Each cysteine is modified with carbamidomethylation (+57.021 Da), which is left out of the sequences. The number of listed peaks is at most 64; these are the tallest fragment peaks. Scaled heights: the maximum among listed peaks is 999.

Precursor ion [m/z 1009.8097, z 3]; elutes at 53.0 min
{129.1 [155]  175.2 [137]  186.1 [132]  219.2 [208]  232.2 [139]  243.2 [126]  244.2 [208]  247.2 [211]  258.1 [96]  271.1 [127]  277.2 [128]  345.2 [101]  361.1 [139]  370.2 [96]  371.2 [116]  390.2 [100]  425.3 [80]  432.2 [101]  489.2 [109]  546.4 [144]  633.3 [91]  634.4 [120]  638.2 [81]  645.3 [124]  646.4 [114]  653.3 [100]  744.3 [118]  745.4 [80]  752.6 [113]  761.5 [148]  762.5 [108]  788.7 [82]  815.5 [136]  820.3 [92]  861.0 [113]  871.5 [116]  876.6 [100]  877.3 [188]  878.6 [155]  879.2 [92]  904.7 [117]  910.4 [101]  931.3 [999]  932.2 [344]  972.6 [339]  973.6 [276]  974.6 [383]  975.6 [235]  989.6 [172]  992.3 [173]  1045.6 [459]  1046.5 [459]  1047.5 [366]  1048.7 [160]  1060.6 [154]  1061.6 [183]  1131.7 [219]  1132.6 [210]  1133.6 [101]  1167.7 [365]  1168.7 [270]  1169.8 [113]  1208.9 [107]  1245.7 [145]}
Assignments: b8 (931.3) | b8 13C (932.2) | y10-17 (972.6) | y12 (1131.7) | b2 (247.2) | y2 (244.2) | a2 (219.2) | y10 (989.6) | y11 (1060.6) | y8 (761.5) | y6 (546.4) | b3 (361.1) | y18(2+) (861.0) | b4 or y5 (489.2) | y3 (345.2) | y4 (432.2) | y9 (876.6) | y7 (633.3)
Sequence: M[Oxidation]VNQQQADKM[Oxidation]TSGQGFIAALDQSGGSTPK
P(correct): 0.99
Modifications: oxidation on M1 and oxidation on M10; Elemental formula: C124H203N37O47S2; Error: -0.0 ppm; Backbone bonds with an ion: 14 of 28; Organism: Mycolicibacterium smegmatis; Measured neutral mass: 3026.407 Da

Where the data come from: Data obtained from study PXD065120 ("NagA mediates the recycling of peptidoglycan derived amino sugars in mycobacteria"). Species of origin: Mycolicibacterium smegmatis. Digestion protease: trypsin. The instrument used was Orbitrap Fusion. Expect fragment mass errors of up to 0.5 m/z.